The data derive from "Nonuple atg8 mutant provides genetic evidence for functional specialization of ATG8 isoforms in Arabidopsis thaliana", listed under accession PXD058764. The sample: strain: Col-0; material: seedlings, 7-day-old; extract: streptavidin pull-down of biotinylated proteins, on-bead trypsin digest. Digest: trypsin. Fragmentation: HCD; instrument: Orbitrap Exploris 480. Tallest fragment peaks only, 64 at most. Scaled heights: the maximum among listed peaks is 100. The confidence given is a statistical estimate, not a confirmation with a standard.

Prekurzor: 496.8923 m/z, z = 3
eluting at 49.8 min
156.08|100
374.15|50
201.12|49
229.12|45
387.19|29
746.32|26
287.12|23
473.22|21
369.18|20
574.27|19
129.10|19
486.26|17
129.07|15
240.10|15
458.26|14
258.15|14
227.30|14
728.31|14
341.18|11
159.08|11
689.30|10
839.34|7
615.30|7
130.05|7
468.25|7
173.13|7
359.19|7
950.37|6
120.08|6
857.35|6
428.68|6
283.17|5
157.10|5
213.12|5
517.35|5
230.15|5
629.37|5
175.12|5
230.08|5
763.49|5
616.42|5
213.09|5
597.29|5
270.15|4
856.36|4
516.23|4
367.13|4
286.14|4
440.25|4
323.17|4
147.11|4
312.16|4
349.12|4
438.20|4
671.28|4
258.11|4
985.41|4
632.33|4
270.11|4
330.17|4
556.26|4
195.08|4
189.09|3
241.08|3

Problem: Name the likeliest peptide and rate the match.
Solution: VETGVEQGDTVSMH, 0.99

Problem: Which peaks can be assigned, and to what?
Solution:
  129.10 internal GV-CO
  156.08 y1
  157.10 internal GV
  159.08 internal TG
  201.12 a2
  229.12 b2
  240.10 internal EQ-H2O
  258.11 internal EQ
  258.15 internal TGV
  286.14 internal GVE
  287.12 y2
  312.16 b3-H2O
  330.17 b3
  359.19 a4
  369.18 b4-H2O
  374.15 y3
  387.19 b4
  428.68 y8-H2O 2+
  458.26 a5
  468.25 b5-H2O
  473.22 y4
  486.26 b5
  556.26 y5-H2O
  574.27 y5
  597.29 b6-H2O
  615.30 b6
  671.28 y6-H2O
  689.30 y6
  728.31 y7-H2O
  746.32 y7
  856.36 y8-H2O
  857.35 y8-NH3
  985.41 y9-H2O

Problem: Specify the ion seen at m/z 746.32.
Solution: That's y7 at m/z 746.32, in other words the last 7 residues (GDTVSMH), charge 1+.

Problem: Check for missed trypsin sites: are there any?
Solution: No.

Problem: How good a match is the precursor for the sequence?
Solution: Calculation gives m/z 496.8927, hence an error of -0.8 ppm.

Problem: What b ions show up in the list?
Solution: b2, b3, b4, b5 and b6.